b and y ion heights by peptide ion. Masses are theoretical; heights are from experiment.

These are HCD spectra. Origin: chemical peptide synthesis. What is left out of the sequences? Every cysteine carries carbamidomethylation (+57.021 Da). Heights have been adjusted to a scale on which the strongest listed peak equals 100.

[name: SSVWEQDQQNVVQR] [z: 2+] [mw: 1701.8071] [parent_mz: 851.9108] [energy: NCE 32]
"MZ","Abundance","ion"
"1243.603","100","y(10)"
"1114.560","97","y(9)"
"402.246","87","y(3)"
"986.501","82","y(8)"
"871.474","63","y(7)"
"303.178","55","y(2)"
"615.357","45","y(5)"
"743.416","39","y(6)"
"175.119","37","y(1)"
"1429.682","35","y(11)"
"460.219","25","b(4)"
"501.314","25","y(4)"
"274.140","17","b(3)"
"589.262","14","b(5)"
"175.071","10","b(2)"
"557.784","5","y(9) 2+"
"715.345","5","y(11) 2+"
"717.320","4","b(6)"
"832.347","3","b(7)"
"960.406","3","b(8)"
"1301.576","3","b(11)"
"1088.464","2","b(9)"
"1202.507","1","b(10)"

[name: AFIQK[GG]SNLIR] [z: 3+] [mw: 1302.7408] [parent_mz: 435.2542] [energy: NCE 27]
"MZ","Abundance","ion"
"602.362","100","y(5)"
"543.325","86","y(8) 2+"
"219.113","80","b(2)"
"844.500","72","y(6)"
"515.330","62","y(4)"
"288.203","50","y(2)"
"401.287","44","y(3)"
"486.783","40","y(7) 2+"
"175.119","32","y(1)"
"422.754","29","y(6) 2+"
"972.559","19","y(7)"
"332.197","12","b(3)"
"616.859","12","y(9) 2+"
"460.255","8","b(4)"
"201.147","2","y(3) 2+"
"508.780","2","b(8) 2+"
"702.393","2","b(5)"
"395.216","1","b(6) 2+"
"903.468","1","b(7)"

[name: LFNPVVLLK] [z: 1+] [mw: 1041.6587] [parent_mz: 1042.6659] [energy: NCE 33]
"MZ","Abundance","ion"
"668.471","100","y(6)"
"670.392","95","b(6)"
"375.203","91","b(3)"
"472.349","72","y(4)"
"571.324","68","b(5)"
"783.476","59","b(7)"
"472.255","44","b(4)"
"373.281","40","y(3)"
"261.160","32","b(2)"
"782.513","32","y(7)"
"260.197","18","y(2)"
"896.560","14","b(8)"
"147.113","12","y(1)"
"929.582","5","y(8)"

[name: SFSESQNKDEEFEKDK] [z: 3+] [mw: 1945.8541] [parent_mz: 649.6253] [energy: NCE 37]
"MZ","Abundance","ion"
"262.140","100","y(2)"
"235.108","98","b(2)"
"856.884","79","y(14) 2+"
"390.235","65","y(3)"
"748.847","54","y(12) 2+"
"1039.458","47","y(8)"
"666.346","44","y(5)"
"147.113","32","y(1)"
"924.431","30","y(7)"
"519.277","29","y(4)"
"1281.596","26","y(10)"
"1167.553","23","y(9)"
"795.388","22","y(6)"
"813.368","19","y(13) 2+"
"322.140","16","b(3)"
"641.302","12","y(10) 2+"
"520.233","11","y(8) 2+"
"779.321","8","b(13) 2+"
"1023.438","6","b(9)"
"584.280","5","y(9) 2+"
"1496.686","5","y(12)"
"333.676","4","y(5) 2+"
"451.182","4","b(4)"
"705.331","4","y(11) 2+"
"930.418","4","y(15) 2+"
"462.719","3","y(7) 2+"
"714.799","2","b(12) 2+"
"780.316","2","b(7)"
"908.411","2","b(8)"
"1152.480","2","b(10)"
"1409.654","2","y(11)"

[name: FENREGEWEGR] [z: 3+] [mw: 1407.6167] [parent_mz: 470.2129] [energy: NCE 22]
"MZ","Abundance","ion"
"566.760","100","y(9) 2+"
"631.281","61","y(10) 2+"
"547.262","20","y(4)"
"277.118","17","b(2)"
"361.183","13","y(3)"
"862.369","13","y(7)"
"232.140","10","y(2)"
"274.135","10","y(4) 2+"
"431.688","10","y(7) 2+"
"733.326","6","y(6)"
"524.728","4","b(8) 2+"
"676.305","4","y(5)"
"338.656","3","y(5) 2+"
"367.167","3","y(6) 2+"
"509.739","3","y(8) 2+"
"589.249","1","b(9) 2+"

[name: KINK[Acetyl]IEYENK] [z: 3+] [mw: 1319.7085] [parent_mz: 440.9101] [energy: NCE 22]
"MZ","Abundance","ion"
"526.335","100","b(4)"
"682.304","100","y(5)"
"553.262","76","y(4)"
"639.419","33","b(5)"
"263.671","25","b(4) 2+"
"261.156","16","y(2)"
"390.198","11","y(3)"
"768.461","11","b(6)"
"277.134","8","y(4) 2+"
"384.734","7","b(6) 2+"
"795.388","7","y(6)"
"320.213","5","b(5) 2+"
"356.229","4","b(3)"
"147.113","3","y(1)"
"483.251","3","y(7) 2+"
"540.272","3","y(8) 2+"
"242.186","2","b(2)"
"341.656","2","y(5) 2+"
"398.198","2","y(6) 2+"